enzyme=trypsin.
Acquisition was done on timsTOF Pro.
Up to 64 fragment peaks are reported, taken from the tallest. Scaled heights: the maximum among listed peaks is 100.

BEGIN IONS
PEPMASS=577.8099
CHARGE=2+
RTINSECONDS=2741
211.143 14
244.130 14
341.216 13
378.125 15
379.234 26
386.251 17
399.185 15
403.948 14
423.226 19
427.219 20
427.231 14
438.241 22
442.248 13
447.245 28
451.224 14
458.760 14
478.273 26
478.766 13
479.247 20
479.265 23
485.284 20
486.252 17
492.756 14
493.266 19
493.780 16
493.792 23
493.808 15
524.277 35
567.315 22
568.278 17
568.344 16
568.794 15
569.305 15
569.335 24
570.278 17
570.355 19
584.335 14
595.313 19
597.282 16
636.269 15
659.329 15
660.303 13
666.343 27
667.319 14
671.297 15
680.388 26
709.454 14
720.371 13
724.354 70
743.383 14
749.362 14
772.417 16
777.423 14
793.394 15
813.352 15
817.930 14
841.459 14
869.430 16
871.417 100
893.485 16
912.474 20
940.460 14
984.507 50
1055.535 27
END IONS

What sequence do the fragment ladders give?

The precursor, m/z 577.8099 with charge state 2+, has neutral mass 1153.605 Da.

Starting from water plus a proton (19.018), the y series reads from the C-terminus:
y? 423.226: +404.208 = an unassigned stretch
y? 524.277: +101.051 = T
y? 595.313: +71.036 = A
y? 724.354: +129.041 = E
y? 871.417: +147.063 = F
y? 984.507: +113.090 = L/I
y? 1055.535: +71.028 = A
Step from the last y ion to MH+: 99.08 = V

So far the sequence reads VALFEAT[404.208], with masses in place of the unread parts. L is written for L/I.

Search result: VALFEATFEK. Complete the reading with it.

Gap 404.208 -> FEK (404.206)
Whole peptide: calculated 1153.602 Da, measured 1153.605.

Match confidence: confident
Explained peaks:
m/z 423.226: y3
m/z 492.756: y8++
m/z 524.277: y4
m/z 568.794: precursor-H2O++
m/z 569.305: precursor-NH3++
m/z 595.313: y5
m/z 724.354: y6
m/z 871.417: y7
m/z 984.507: y8
m/z 1055.535: y9